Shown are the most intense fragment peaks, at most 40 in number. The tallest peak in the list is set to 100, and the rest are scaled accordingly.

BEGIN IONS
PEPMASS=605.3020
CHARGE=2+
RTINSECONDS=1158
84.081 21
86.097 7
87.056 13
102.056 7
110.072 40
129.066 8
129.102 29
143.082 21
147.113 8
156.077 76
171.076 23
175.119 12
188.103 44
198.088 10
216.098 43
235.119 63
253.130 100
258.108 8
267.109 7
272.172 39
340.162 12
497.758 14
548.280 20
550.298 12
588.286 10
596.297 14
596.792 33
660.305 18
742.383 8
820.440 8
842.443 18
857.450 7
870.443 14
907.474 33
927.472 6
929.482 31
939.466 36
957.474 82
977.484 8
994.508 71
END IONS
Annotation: {"imm L/I": 86.097, "a1": 87.056, "imm H": 110.072, "y1": 156.077, "a2": 188.103, "b2-H2O": 198.088, "b2": 216.098, "y2-H2O": 235.119, "y2": 253.130, "y3": 340.162, "y9++": 497.758, "y10++": 548.280, "y5": 550.298, "parent-H2O++": 596.297, "parent-NH3++": 596.792, "b6": 660.305, "y7": 820.440, "a8": 842.443, "b8": 870.443, "y8": 907.474, "a9": 929.482, "b9-H2O": 939.466, "b9": 957.474, "y9-NH3": 977.484, "y9": 994.508}
Candidate: NTSSNRPLSPH
Estimated confidence: 99%
PTMs: none; Molecular formula: C49H80N18O18; Calculated mass: 1208.5898 Da; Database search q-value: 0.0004; Protein: Succinate dehydrogenase cytochrome b560 subunit, mitochondrial (Sdhc, Q9CZB0); Location: 45-55; Species: Mus musculus; Peptide ends: one end was not made by the enzyme

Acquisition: Species of origin: Mus musculus. The study asks how loss of the adaptor protein GRB2 in microglia affects brain development and cerebrospinal fluid homeostasis. Whole brains from control (Grb2 fl/fl) mice and hydrocephalic mice with microglia-specific Grb2 deletion (Cx3cr1-Cre Grb2 fl/fl) were compared by label-free proteomics. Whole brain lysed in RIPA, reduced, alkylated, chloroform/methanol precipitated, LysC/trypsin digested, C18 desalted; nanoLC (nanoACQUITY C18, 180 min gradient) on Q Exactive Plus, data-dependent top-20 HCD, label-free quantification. Digestion protease: trypsin. For these measurements the instrument was Q Exactive Plus and fragmentation was done by HCD.